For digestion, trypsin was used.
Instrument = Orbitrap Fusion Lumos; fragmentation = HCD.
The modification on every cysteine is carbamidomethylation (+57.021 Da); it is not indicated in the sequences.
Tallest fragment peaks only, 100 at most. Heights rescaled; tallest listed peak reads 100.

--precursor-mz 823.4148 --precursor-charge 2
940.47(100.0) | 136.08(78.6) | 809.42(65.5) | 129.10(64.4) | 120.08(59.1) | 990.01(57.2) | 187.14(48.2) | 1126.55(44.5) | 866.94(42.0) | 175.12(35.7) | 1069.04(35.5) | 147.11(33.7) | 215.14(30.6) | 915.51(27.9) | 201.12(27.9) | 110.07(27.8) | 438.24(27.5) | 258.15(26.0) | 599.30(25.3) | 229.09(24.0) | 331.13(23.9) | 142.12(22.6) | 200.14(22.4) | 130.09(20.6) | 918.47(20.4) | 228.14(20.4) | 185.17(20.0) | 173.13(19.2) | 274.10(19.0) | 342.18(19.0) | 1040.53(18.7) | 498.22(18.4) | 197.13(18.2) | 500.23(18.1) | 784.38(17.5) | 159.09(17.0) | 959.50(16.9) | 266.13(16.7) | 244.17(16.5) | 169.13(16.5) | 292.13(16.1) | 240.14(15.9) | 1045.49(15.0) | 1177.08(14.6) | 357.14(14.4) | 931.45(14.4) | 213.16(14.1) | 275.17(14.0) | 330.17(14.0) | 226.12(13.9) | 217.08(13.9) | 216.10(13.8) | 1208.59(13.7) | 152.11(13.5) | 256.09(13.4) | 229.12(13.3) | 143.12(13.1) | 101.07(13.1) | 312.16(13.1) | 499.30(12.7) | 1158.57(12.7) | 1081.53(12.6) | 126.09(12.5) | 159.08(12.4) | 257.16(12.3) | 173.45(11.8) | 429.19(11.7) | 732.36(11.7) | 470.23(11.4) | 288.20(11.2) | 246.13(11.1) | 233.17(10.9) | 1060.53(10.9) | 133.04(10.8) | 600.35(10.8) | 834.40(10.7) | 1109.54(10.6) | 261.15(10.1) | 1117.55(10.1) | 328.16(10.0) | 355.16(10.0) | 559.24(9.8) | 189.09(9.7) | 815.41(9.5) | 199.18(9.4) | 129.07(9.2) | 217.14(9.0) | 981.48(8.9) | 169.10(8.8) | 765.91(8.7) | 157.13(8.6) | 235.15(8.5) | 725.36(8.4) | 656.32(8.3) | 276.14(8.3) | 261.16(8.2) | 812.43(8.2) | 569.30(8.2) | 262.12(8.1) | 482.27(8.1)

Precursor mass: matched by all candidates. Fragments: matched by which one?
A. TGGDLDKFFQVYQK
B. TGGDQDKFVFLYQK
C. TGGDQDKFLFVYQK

A. Count of matched b and y ions: 13 for A, 7 for B and 8 for C.

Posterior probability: 0.99
Peak assignments: 147.11 is y(1), 275.17 is y(2), 438.24 is y(3), 812.43 is y(6), 959.50 is y(7), 159.08 is b(2), 216.10 is b(3), 331.13 is b(4), 559.24 is b(6), 834.40 is b(8), 981.48 is b(9), 1109.54 is b(10), 1208.59 is b(11), 129.10 is y(1)-18, 130.09 is y(1)-17, 257.16 is y(2)-18, 258.15 is y(2)-17, 1081.53 is a(10), 101.07 is immonium Q, 120.08 is immonium F, 136.08 is immonium Y